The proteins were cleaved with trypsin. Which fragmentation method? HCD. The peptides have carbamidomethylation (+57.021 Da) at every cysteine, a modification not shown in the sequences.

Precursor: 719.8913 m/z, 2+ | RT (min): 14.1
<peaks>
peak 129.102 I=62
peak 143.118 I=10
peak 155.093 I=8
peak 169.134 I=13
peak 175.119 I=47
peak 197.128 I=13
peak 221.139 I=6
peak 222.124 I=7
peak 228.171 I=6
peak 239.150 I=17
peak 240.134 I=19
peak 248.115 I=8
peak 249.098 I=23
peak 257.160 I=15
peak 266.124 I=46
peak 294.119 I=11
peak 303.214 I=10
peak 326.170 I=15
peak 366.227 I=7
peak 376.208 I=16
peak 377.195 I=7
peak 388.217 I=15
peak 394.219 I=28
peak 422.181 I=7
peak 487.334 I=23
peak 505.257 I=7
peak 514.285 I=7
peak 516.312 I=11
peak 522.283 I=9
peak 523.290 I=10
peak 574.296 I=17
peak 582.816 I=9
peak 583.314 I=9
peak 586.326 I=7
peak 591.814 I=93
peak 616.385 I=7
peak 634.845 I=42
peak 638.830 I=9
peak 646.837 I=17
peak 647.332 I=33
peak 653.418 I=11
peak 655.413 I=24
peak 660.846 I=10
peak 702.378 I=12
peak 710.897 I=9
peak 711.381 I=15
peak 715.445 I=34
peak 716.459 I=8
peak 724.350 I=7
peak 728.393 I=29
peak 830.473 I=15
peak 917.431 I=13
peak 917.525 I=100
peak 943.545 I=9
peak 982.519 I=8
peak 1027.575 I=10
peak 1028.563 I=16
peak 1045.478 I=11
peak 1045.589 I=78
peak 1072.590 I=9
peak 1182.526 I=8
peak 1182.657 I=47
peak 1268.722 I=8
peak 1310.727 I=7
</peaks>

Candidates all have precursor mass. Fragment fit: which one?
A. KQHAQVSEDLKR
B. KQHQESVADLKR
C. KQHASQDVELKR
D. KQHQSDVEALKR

Option: D; peptide: KQHQSDVEALKR. How many b and y ions does each candidate match? 6 for A, 7 for B, 6 for C and 11 for D.

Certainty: 99%
Explained peaks:
175.119,y1
239.150,b2-H2O
240.134,b2-NH3
257.160,b2
303.214,y2
366.227,a3
376.208,b3-H2O
377.195,b3-NH3
394.219,b3
487.334,y4
505.257,b4-NH3
514.285,y9-H2O^2
522.283,b4
523.290,y9^2
582.816,y10-H2O^2
583.314,y10-H2O^2 iso1
591.814,y10^2
616.385,y5
646.837,y11-H2O^2
647.332,y11-NH3^2
711.381,parent-NH3^2
715.445,y6
830.473,y7